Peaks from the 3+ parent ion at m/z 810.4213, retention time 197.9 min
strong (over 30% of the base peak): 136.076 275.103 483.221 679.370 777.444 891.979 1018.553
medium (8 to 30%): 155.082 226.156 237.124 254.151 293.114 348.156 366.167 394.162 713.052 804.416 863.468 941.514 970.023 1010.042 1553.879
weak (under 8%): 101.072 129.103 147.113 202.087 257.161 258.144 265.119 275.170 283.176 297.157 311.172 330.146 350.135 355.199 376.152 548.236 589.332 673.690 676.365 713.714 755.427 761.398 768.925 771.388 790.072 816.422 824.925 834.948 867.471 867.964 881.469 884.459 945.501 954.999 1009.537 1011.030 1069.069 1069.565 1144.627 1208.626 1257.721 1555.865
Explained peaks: 147.113 -> y1, 275.170 -> y2, 589.332 -> y5, 676.365 -> y6, 1257.721 -> y11, 1553.879 -> y14, 777.444 -> y14^2, 863.468 -> y16^2, 891.979 -> y17^2, 941.514 -> y18^2, 970.023 -> y19^2, 1018.553 -> y20^2, 679.370 -> y20^3, 1069.069 -> y21^2, 713.052 -> y21^3, 293.114 -> b2, 394.162 -> b3, 548.236 -> b5, 129.103 -> y1-H2O, 257.161 -> y2-H2O, 258.144 -> y2-NH3, 768.925 -> y14-NH3^2, 1009.537 -> y20-H2O^2, 1010.042 -> y20-NH3^2, 275.103 -> b2-H2O, 376.152 -> b3-H2O, 265.119 -> a2, 366.167 -> a3, 804.416 -> prec-H2O^3, 155.082 -> internal-PG, 254.151 -> internal-PGV, 297.157 -> internal-PAQ, 311.172 -> internal-PGVG, 355.199 -> internal-TPGV, 483.221 -> internal-PGVGGD, 101.072 -> Q immonium, 136.076 -> Y immonium, 1069.565 -> y21^2+i
Proposed peptides:
- [Acetyl]-SYTPGVGGDPAQLAQRISSNIQK (confidence 99%)
Modified residues: acetylation on the N-terminus
Calculated mass: 2428.2347 Da
Precursor mass error: +3.1 ppm
Matched intensity: 86%
Bonds covered: 12 of 22
Precursor neutral mass: 2428.242 Da
Order not fixed by the main ion series: S1-Y2, G8-D9, P10-Q12, L13-I17, S19-I21

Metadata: Sample source (organism): Homo sapiens. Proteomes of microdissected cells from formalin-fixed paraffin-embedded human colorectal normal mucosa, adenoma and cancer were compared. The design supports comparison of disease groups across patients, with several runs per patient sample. Recorded for this sample: material: colorectal tissue, microdissected cells (FFPE); clinical group: cancer. Cleaved with trypsin. The spectra were recorded with HCD fragmentation.